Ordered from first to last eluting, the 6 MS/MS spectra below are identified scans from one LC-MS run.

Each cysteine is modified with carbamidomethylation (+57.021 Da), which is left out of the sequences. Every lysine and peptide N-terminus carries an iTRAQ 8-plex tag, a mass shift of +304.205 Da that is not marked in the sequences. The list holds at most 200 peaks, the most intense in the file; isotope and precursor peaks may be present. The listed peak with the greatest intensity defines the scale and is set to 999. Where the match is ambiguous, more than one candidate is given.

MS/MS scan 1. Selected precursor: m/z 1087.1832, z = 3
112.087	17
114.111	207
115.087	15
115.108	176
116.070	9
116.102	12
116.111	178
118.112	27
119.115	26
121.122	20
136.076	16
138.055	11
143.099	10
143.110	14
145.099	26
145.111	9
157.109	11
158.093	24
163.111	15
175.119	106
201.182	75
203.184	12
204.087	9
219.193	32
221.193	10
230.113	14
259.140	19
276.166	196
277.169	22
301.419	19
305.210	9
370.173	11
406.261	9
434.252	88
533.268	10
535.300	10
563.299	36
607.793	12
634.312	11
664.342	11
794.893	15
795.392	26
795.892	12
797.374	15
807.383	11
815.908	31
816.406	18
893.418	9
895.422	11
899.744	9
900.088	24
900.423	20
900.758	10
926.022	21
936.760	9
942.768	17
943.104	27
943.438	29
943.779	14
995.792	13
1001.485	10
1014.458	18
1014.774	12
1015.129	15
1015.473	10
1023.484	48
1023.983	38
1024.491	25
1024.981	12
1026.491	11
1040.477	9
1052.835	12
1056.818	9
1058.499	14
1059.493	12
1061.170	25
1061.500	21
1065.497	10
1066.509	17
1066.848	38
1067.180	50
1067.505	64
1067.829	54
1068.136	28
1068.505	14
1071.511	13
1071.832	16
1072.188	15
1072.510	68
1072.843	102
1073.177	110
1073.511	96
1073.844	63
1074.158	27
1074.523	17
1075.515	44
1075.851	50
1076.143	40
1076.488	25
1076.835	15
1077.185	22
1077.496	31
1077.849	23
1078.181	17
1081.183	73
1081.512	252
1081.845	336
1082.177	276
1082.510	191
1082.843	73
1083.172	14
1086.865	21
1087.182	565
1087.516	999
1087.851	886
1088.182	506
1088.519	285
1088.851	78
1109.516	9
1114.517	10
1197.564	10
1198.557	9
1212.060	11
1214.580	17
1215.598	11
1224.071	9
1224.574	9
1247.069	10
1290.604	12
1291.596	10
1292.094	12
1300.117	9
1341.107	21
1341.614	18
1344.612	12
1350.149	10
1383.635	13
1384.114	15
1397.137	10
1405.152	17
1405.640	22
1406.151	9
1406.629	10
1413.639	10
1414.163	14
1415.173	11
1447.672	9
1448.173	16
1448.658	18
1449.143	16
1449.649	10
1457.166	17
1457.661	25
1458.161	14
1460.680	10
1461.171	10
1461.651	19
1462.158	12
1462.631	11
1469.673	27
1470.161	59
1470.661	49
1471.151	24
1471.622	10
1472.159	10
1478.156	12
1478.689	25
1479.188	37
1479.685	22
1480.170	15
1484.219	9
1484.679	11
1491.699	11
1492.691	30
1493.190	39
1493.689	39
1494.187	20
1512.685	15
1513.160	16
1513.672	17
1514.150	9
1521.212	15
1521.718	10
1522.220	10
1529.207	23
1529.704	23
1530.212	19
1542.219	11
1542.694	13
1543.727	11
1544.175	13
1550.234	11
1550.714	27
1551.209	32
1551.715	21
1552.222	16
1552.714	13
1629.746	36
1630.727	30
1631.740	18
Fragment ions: 175.119 (y1 +R), 276.166 (y2 +T), 533.268 (y4 +QE), 634.312 (y5 +T), 797.374 (y6 +Y), 1026.491 (y8 +TQ), 1344.612 (y12), 1629.746 (y15 +PTS), 893.418 (y16 2+ +R), 1023.484 (y18 2+ +PY), 1413.639 (y25 2+), 942.768 (y25 3+), 434.252 (b1 +E), 563.299 (b2 +E), 664.342 (b3 +T), 895.422 (b6 +SSG), 1058.499 (b7 +Y), 1214.580 (b8 +R), 607.793 (b8 2+), 815.908 (b11 2+ +PYR), 1492.691 (b24 2+), 157.109 (y1-H2O), 158.093 (y1-NH3), 259.140 (y2-NH3), 1014.458 (y18-H2O 2+), 1405.152 (y25-NH3 2+), 1040.477 (b7-H2O), 1197.564 (b8-NH3), 807.383 (b11-NH3 2+), 1065.497 (b17-NH3 2+), 406.261 (a1), 535.300 (a2), 1081.183 (precursor-H2O 3+), 1081.512 (precursor-NH3 3+), 1087.182 (precursor 3+), 230.113 (internal-TQ), 112.087 (R-NH3 immonium), 136.076 (Y immonium), 305.210 (tag ion), 114.111 (reporter), 115.108 (reporter), 116.102 (reporter), 116.111 (reporter), 118.112 (reporter), 119.115 (reporter), 121.122 (reporter), 277.169 (y2 isotope), 816.406 (b11 2+ isotope), 943.104 (y25 3+ isotope), 943.438 (y25 3+ 2nd isotope), 943.779 (y25 3+ 3rd isotope), 1023.983 (y18 2+ isotope), 1024.491 (y18 2+ 2nd isotope), 1059.493 (b7 isotope), 1081.845 (precursor-NH3 3+ isotope), 1082.177 (precursor-NH3 3+ 2nd isotope), 1082.510 (precursor-NH3 3+ 3rd isotope), 1087.516 (precursor 3+ isotope), 1087.851 (precursor 3+ 2nd isotope), 1088.182 (precursor 3+ 3rd isotope), 1198.557 (b8-NH3 isotope), 1493.190 (b24 2+ isotope), 1493.689 (b24 2+ 2nd isotope), 1494.187 (b24 2+ 3rd isotope)
Peptide: EETSSGYRPYRPTSGSSSTQYTQETR
ID confidence: 0.99
Bond coverage: 15 of 25
From protein: EGF-like domain-containing protein (C7M84_016832, A0A3R7QEV9)
Order not fixed by the main ion series: S4-G6, P9-Y10, P12-S14, G15-S18, T19-Q20, Q23-E24

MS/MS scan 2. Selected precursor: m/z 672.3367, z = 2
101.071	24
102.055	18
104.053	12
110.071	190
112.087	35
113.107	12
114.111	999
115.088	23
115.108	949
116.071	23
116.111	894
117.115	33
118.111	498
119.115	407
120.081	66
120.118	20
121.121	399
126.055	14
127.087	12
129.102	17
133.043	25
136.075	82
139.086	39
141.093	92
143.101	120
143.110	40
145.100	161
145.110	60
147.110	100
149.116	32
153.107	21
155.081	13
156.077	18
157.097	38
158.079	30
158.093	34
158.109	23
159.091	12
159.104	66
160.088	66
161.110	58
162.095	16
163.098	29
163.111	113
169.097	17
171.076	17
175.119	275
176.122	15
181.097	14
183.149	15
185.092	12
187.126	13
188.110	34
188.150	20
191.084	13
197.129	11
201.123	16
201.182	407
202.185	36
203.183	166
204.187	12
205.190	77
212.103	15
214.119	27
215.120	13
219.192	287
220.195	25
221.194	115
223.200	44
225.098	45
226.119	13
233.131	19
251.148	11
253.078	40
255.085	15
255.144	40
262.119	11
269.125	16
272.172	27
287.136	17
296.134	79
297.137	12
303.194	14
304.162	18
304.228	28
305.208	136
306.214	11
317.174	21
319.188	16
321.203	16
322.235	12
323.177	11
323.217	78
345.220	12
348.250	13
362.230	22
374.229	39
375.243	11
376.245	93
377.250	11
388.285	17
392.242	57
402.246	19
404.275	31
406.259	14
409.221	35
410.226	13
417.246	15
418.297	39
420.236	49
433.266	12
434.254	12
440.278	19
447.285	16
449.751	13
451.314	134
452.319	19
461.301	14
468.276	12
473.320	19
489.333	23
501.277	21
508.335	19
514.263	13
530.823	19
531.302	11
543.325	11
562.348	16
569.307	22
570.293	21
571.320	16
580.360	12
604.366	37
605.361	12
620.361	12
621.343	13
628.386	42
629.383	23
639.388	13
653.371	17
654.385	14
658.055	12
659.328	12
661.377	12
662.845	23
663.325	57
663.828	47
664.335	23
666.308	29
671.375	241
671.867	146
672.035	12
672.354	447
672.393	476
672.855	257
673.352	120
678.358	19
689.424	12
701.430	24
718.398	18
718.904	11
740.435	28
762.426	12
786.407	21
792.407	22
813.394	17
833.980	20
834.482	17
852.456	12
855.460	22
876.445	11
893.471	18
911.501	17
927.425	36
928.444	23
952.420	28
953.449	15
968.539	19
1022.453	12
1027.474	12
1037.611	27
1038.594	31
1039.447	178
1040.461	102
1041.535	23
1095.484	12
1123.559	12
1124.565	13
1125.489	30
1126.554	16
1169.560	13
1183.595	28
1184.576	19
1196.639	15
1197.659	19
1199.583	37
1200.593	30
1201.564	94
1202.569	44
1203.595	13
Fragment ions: 175.119 (y1 +R), 304.162 (y2 +E), 417.246 (y3 +I), 678.358 (y5 +FN), 792.407 (y6 +N), 952.420 (y7 +C), 392.242 (b1 +S), 666.308 (b3 +CN), 813.394 (b4 +F), 927.425 (b5 +N), 1169.560 (b7 +IE), 158.093 (y1-NH3), 287.136 (y2-NH3), 514.263 (y4-NH3), 663.325 (precursor-H2O 2+), 102.055 (E immonium), 112.087 (R-NH3 immonium), 133.043 (C(cam) immonium), 113.107 (reporter), 114.111 (reporter), 115.108 (reporter), 116.111 (reporter), 117.115 (reporter), 118.111 (reporter), 119.115 (reporter), 120.118 (reporter), 121.121 (reporter), 176.122 (y1 isotope), 663.828 (precursor-H2O 2+ isotope), 664.335 (precursor-H2O 2+ 2nd isotope)
Peptide: SCNFNIER
ID confidence: 0.90
Bond coverage: 7 of 7
From protein: Putative myosin-IB isoform X2 (C7M84_017045, A0A3R7NRS0)
Order not fixed by the main ion series: none

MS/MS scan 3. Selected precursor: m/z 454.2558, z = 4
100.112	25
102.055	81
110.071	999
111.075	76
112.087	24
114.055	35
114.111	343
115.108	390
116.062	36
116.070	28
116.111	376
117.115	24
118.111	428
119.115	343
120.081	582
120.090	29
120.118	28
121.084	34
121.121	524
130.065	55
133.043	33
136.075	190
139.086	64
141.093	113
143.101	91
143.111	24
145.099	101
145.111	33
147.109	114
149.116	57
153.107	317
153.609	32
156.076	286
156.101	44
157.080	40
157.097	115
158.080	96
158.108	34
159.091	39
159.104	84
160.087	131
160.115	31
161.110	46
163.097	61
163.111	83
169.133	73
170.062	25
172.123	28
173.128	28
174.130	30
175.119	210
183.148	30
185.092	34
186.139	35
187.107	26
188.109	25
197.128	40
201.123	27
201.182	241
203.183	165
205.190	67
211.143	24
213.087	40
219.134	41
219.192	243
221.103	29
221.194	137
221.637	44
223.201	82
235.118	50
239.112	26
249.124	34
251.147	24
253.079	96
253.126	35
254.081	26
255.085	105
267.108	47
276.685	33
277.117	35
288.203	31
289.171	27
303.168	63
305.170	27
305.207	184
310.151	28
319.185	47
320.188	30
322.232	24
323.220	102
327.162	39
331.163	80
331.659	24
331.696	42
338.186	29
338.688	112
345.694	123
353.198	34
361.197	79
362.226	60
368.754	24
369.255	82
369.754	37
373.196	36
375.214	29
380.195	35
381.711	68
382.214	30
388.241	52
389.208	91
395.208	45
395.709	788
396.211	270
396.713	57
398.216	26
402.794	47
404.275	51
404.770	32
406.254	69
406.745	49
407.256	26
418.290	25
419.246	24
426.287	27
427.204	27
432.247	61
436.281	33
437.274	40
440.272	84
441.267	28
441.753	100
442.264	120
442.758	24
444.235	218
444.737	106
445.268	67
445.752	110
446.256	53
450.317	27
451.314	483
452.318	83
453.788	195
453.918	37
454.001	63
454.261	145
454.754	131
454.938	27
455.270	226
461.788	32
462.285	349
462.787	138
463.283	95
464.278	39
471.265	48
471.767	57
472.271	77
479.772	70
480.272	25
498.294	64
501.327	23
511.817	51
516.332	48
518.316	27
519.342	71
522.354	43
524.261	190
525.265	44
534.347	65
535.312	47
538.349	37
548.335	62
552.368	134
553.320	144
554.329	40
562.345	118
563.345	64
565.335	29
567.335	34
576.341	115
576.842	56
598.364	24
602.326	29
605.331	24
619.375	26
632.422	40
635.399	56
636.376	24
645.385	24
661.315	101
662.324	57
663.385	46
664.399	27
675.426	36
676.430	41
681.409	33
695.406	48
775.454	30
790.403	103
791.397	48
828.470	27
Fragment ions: 451.314 (y1 +K), 552.368 (y2 +T), 276.685 (y2 2+), 681.409 (y3 +E), 828.470 (y4 +F), 464.278 (y5 2+ +V), 442.264 (b1 +H), 221.637 (b1 2+), 605.331 (b2 +Y), 303.168 (b2 2+), 338.688 (b3 2+ +A), 790.403 (b4 +N), 395.709 (b4 2+), 444.235 (b5 2+ +P), 534.347 (y2-H2O), 663.385 (y3-H2O), 102.055 (E immonium), 110.071 (H immonium), 136.075 (Y immonium), 114.111 (reporter), 115.108 (reporter), 116.111 (reporter), 117.115 (reporter), 118.111 (reporter), 119.115 (reporter), 120.118 (reporter), 121.121 (reporter), 111.075 (H immonium isotope), 396.211 (b4 2+ isotope), 396.713 (b4 2+ 2nd isotope), 444.737 (b5 2+ isotope), 452.318 (y1 isotope)
Peptide: HYANPVFETK
ID confidence: 0.99
Bond coverage: 9 of 9
From protein: RRM domain-containing protein (C7M84_010173, A0A3R7PMP3)
Order not fixed by the main ion series: none

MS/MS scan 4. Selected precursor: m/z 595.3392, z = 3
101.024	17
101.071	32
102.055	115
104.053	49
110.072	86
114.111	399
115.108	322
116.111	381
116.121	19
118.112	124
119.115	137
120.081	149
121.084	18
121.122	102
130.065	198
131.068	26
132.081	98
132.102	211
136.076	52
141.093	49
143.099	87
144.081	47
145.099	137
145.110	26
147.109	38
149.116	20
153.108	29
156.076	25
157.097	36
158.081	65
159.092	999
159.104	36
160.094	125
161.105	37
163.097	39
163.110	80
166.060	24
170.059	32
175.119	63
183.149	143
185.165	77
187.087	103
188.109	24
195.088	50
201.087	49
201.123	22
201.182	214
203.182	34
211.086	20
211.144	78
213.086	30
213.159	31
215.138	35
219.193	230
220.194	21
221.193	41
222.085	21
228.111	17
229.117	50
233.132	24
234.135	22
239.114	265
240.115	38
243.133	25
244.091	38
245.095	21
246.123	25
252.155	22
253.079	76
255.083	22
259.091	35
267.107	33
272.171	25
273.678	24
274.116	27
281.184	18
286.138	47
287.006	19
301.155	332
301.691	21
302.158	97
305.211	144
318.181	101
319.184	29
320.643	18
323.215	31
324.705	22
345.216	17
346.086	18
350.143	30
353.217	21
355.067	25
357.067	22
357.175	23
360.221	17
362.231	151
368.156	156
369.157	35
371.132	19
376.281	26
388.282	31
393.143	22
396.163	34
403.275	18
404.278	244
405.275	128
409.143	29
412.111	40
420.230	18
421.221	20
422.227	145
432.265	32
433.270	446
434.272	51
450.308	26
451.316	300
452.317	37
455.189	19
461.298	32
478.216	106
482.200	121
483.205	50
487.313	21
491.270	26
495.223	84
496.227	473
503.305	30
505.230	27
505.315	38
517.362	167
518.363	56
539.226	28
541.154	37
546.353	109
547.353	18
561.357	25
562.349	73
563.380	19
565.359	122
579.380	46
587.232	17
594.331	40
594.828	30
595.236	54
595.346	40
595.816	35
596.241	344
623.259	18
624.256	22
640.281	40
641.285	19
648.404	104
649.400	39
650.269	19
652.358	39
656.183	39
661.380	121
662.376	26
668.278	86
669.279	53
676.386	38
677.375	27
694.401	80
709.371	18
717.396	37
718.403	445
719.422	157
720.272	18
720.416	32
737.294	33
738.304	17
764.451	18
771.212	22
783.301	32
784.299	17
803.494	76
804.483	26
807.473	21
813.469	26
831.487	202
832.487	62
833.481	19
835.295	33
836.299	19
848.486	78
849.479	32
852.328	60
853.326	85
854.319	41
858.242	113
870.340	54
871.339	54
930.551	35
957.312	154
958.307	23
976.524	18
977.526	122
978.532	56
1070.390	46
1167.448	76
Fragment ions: 451.316 (y1 +K), 565.359 (y2 +N), 694.401 (y3 +E), 404.278 (b1 +V), 517.362 (b2 +I), 648.404 (b3 +M), 848.486 (b5 +AE), 977.526 (b6 +E), 547.353 (y2-H2O), 676.386 (y3-H2O), 677.375 (y3-NH3), 376.281 (a1), 102.055 (E immonium), 104.053 (M immonium), 305.211 (tag ion), 114.111 (reporter), 115.108 (reporter), 116.111 (reporter), 116.121 (reporter), 118.112 (reporter), 119.115 (reporter), 121.122 (reporter), 452.317 (y1 isotope), 518.363 (b2 isotope), 978.532 (b6 isotope)
Peptide: VIMAEELENK
ID confidence: 0.90
Bond coverage: 8 of 9
From protein: Tyrosine decarboxylase 2 (C7M84_018977, A0A3R7PEH3)
Order not fixed by the main ion series: A4-E5

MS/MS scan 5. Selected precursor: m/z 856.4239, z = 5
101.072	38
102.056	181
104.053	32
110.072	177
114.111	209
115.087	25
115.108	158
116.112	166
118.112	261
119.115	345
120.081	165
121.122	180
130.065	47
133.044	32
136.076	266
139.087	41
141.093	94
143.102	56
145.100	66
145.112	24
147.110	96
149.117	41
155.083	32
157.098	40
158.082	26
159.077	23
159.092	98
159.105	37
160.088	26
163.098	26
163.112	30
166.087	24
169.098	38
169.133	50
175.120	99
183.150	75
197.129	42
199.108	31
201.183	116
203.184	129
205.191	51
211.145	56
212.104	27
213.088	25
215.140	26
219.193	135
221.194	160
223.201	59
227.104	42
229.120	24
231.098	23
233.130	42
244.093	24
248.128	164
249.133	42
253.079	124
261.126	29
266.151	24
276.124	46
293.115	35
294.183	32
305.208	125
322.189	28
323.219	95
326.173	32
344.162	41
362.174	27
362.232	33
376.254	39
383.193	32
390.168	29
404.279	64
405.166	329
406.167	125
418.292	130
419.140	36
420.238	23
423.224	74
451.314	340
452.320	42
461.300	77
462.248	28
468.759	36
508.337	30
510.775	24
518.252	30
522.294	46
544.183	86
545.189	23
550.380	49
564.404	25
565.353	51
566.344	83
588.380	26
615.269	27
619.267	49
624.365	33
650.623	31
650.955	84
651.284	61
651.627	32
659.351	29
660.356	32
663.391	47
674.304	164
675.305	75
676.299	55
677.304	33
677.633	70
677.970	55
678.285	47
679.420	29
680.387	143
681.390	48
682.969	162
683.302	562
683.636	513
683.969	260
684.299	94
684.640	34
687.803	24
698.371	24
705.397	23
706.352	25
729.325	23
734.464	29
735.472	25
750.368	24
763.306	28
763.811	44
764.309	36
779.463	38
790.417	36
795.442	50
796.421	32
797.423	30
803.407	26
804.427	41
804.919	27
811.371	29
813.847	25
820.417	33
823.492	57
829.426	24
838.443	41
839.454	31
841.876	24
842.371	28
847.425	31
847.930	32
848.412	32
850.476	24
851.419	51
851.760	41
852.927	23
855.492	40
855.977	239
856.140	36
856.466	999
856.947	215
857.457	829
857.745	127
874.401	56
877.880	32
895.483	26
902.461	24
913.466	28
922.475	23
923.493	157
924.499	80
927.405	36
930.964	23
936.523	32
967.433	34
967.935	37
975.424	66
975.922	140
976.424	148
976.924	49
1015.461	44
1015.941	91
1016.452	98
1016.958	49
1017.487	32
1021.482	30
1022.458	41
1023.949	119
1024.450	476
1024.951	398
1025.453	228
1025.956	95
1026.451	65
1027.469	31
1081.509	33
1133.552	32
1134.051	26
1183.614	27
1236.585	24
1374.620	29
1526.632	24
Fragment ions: 451.314 (y1 +K), 566.344 (y2 +D), 680.387 (y3 +N), 779.463 (y4 +V), 362.232 (b1 +G), 461.300 (b2 +V), 624.365 (b3 +Y), 795.442 (b5 +GN), 923.493 (b6 +Q), 1183.614 (b8 +PY), 101.072 (Q immonium), 102.056 (E immonium), 104.053 (M immonium), 110.072 (H immonium), 133.044 (C(cam) immonium), 136.076 (Y immonium), 114.111 (reporter), 115.108 (reporter), 116.112 (reporter), 118.112 (reporter), 119.115 (reporter), 121.122 (reporter), 452.320 (y1 isotope), 681.390 (y3 isotope), 924.499 (b6 isotope)
Peptide: GVYGNQPYTEQPGGCGDPGLYMHLTPEYLVNDK
ID confidence: 0.90
Bond coverage: 10 of 32
From protein: VWFA domain-containing protein (C7M84_015310, A0A423SR26)
Order not fixed by the main ion series: G4-N5, P7-Y8, T9-L29

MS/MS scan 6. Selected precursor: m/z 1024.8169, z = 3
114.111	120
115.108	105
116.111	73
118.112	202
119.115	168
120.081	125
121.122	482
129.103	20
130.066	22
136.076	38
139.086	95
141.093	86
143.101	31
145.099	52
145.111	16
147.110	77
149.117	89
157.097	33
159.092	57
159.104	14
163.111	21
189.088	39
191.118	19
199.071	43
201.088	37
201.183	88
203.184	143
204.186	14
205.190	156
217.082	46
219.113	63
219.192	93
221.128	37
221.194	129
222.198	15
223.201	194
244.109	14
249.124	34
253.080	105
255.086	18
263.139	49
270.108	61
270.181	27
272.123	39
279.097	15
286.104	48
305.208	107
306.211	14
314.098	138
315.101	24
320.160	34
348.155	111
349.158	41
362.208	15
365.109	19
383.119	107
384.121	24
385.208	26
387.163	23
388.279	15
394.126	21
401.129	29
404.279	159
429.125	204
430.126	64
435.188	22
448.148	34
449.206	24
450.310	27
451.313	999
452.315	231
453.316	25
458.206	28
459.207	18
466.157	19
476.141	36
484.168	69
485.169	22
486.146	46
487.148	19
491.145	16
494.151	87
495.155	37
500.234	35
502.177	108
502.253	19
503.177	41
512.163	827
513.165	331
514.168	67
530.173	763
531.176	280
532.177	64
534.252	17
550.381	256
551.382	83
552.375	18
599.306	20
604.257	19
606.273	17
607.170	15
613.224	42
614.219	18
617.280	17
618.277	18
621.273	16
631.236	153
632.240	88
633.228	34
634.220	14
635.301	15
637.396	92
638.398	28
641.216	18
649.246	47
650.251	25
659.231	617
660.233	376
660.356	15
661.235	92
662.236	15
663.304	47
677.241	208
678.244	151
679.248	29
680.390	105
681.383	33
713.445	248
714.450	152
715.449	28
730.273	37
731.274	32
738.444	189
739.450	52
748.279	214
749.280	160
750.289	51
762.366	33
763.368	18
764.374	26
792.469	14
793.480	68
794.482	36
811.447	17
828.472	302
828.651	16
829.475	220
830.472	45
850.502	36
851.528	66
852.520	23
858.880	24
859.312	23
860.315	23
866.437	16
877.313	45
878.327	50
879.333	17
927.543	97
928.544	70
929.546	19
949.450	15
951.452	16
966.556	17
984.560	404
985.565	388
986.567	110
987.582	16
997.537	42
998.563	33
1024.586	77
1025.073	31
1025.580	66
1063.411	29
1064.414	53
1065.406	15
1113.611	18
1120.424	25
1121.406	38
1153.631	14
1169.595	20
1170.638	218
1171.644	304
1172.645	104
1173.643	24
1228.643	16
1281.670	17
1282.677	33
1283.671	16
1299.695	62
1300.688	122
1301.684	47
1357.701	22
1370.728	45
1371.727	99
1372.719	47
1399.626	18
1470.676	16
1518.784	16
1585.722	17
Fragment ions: 451.313 (y1 +K), 637.396 (y2 +W), 738.444 (y3 +T), 851.528 (y4 +I), 1113.611 (y6 +DF), 1228.643 (y7 +D), 1357.701 (y8 +E), 404.279 (b1 +V), 680.390 (b3 +FE), 793.480 (b4 +L), 850.502 (b5 +G), 997.537 (b6 +M(+15.99)), 1169.595 (b8 +GD), 1399.626 (b10 +DD), 1470.676 (b11 +A), 1585.722 (y10-NH3), 159.092 (W immonium), 114.111 (reporter), 115.108 (reporter), 116.111 (reporter), 118.112 (reporter), 119.115 (reporter), 121.122 (reporter), 452.315 (y1 isotope), 453.316 (y1 2nd isotope), 638.398 (y2 isotope), 739.450 (y3 isotope), 794.482 (b4 isotope)
Peptide: VFELGM(+15.99)GDDDANMEDDFITWK
ID confidence: 0.95
Other contenders: VFELGMGDDDANM(+15.99)EDDFITWK (0.05)
The fragments leave the site open.
Bond coverage: 15 of 20
Order not fixed by the main ion series: F2-E3, G7-D8, N12-M13, D16-F17

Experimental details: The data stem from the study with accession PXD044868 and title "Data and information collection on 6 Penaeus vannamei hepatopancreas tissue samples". Sample species: Penaeus vannamei. Sample details: material: hepatopancreas; treatment: white spot syndrome virus infection; time: 12 h post infection. Digestion protease: trypsin. For these measurements the instrument was Q Exactive HF.